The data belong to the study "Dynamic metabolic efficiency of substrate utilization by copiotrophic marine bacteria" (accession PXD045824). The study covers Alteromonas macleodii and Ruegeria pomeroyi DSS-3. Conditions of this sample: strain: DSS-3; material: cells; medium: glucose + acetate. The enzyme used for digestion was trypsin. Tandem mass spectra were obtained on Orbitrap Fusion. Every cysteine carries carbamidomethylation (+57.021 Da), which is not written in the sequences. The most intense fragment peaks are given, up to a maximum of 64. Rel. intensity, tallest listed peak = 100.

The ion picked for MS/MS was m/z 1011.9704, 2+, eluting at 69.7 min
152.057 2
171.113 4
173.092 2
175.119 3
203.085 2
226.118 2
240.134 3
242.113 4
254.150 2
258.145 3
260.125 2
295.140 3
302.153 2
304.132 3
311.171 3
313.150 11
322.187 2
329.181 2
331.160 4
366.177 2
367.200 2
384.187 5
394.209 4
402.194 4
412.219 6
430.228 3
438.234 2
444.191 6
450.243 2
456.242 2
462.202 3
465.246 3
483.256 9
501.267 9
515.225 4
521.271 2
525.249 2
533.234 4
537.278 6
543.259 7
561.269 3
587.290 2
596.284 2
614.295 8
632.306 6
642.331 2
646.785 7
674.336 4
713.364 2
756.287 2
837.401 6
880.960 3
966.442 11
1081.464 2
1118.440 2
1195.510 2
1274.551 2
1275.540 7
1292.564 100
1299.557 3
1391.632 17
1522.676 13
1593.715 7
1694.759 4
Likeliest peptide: VASATAMVPNDEYHSQFR (confidence 99%)
Modifications: none
Elemental formula: C87H131N25O29S
Mass error: -0.1 ppm
Intensity explained: 75%
Bonds covered: 16 of 17
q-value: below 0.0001
From protein: Alkylhydroperoxidase AhpD family core domain protein (SPO3757, Q5LM06)
Position in protein: 173-190
Measured neutral mass: 2021.926 Da
Stretches of unproven order: V1-A2
Marked peaks:
* 1292.56 = y10
* 1391.63 = y11
* 1522.68 = y12
* 966.44 = y7
* 501.27 = b6
* 483.26 = b6-H2O
* 614.30 = b7-H2O
* 1593.72 = y13
* 646.79 = y10²⁺
* 1275.54 = y10-NH3
* 412.22 = b5-H2O
* 537.28 = y4
* 837.40 = y6
* 632.31 = b7
* 1694.76 = y14
* 331.16 = int. ASAT
* 171.11 = b2
* 242.11 = int. SAT-H2O
* 674.34 = y5
* 240.13 = b3-H2O
* 311.17 = b4-H2O
* 258.15 = b3
* 175.12 = y1
* 430.23 = b5
* 304.13 = int. TAM
* 713.36 = b8-H2O
* 1195.51 = y9
* 1274.55 = y10-H2O
* 173.09 = int. AT
* 450.24 = y3
* 1081.46 = y8
* 260.13 = int. SAT
* 322.19 = y2
* 302.15 = int. AMV
* 329.18 = b4
* 203.09 = int. AM